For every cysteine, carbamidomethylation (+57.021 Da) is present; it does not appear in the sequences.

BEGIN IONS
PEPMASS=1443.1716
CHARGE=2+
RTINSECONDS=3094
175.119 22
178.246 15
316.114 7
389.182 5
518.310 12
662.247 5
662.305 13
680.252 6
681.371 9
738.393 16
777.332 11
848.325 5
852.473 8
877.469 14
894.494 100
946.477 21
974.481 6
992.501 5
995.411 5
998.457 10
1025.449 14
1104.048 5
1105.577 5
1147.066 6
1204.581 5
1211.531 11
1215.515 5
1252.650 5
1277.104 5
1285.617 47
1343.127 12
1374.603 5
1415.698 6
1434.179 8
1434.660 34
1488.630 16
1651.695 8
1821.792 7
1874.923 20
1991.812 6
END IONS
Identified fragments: y1+ +R 175.119, y4+ +PFV 518.310, y5+ +Y 681.371, y7+ +GR 894.494, y15++ 946.477, y18++ +SWQ 1147.066, y20++ +YN 1285.617, y21++ +D 1343.127, b3+ +AED 316.114, b6+ +YNS 680.252, y7-NH3+ 877.469, y8-NH3+ 992.501, y9-NH3+ 1105.577, y10-NH3+ 1252.650, y11-NH3+ 1415.698, y15-NH3+ 1874.923, y20-NH3++ 1277.104, b6-H2O+ 662.247, b7-H2O+ 848.325, prec-NH3++ 1434.660, int(QPY) 389.182
Proposed peptides:
  AEDYNSWQPYQAYFLDGRYPFVR	90%
PTMs: none; Elemental formula: C136H181N33O38; Error: +1.4 ppm; Explained intensity: 67%; Cleavages seen: 9 of 22; Measured neutral mass: 2884.329 Da

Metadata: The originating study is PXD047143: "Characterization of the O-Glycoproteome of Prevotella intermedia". The sample comes from Prevotella intermedia ATCC 25611 = DSM 20706. The sample: strain: ATCC 25611. Digestion: trypsin. Instrument | Orbitrap Fusion Lumos.